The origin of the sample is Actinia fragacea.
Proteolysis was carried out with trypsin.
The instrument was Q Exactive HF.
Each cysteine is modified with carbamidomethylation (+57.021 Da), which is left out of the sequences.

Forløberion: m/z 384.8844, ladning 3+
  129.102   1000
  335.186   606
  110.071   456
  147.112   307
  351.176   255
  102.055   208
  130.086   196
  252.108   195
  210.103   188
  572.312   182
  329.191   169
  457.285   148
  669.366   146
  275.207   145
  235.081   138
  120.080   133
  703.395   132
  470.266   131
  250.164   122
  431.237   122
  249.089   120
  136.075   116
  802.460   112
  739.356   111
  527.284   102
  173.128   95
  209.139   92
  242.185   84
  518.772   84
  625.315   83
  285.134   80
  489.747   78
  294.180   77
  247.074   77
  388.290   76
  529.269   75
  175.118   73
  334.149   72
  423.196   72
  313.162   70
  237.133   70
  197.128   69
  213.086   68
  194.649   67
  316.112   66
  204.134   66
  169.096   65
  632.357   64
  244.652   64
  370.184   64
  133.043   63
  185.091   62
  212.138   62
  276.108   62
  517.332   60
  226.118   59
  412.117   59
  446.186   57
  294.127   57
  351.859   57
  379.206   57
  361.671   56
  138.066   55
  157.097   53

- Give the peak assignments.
  147.112 [y1] | 275.207 [y2] | 388.290 [y3] | 194.649 [y3^2+] | 517.332 [y4] | 632.357 [y5] | 703.395 [y6] | 802.460 [y7] | 470.266 [y8^2+] | 527.284 [y9^2+] | 351.859 [y9^3+] | 351.176 [b3] | 129.102 [y1-18] | 130.086 [y1-17] | 250.164 [y4-18^2+] | 518.772 [y9-17^2+] | 334.149 [b3-17] | 379.206 [prec-17^3+] | 316.112 [ADE internal] | 423.196 [HVAD internal] | 102.055 [imm E] | 110.071 [imm H]

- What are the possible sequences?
  VNHVADELKK
Posterior probability: 0.99
Other candidates: none close